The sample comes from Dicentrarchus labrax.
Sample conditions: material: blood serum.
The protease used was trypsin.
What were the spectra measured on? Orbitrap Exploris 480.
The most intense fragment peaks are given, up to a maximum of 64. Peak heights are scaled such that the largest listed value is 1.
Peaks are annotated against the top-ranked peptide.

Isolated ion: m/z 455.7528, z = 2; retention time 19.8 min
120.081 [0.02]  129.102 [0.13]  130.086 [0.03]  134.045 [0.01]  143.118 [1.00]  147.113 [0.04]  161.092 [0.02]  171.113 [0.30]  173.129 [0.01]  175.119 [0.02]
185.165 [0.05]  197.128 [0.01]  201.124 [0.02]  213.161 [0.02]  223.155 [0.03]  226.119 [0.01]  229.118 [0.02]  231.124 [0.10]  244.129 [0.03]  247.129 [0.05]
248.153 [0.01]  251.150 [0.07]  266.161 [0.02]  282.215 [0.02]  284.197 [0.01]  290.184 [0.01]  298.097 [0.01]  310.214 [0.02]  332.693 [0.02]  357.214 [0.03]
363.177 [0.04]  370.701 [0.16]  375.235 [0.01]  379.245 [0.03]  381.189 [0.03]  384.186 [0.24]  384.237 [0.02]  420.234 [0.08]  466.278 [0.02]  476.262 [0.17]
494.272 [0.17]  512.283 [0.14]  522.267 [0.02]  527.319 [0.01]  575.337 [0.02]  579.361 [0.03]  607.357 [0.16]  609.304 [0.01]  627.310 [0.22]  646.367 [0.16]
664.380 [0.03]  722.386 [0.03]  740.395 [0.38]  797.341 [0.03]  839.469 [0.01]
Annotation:
134.045,y(1) +D
247.129,y(2) +I
384.186,y(3) +H
512.283,y(4) +K
627.310,y(5) +D
740.395,y(6) +I
370.701,y(6)++
839.469,y(7) +V
420.234,y(7)++
171.113,b(2) +AV
284.197,b(3) +I
527.319,b(5) +DK
664.380,b(6) +H
332.693,b(6)++
229.118,y(2)-H2O
494.272,y(4)-H2O
609.304,y(5)-H2O
722.386,y(6)-H2O
646.367,b(6)-H2O
143.118,a(2)
185.165,VI-CO internal
213.161,VI internal
223.155,HI-CO internal
244.129,DK internal
251.150,HI internal
266.161,KH internal
357.214,IDK internal
379.245,KHI internal
381.189,DKH internal
Rank 1: AVIDKHID
ID confidence: secure, 99%
Chemical formula: C40H67N11O13
Monoisotopic mass: 909.4920 Da
Explained intensity: 77%
Bond coverage: 7 of 7
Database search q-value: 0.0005
Taxon: Dicentrarchus labrax
Precursor neutral mass: 909.491 Da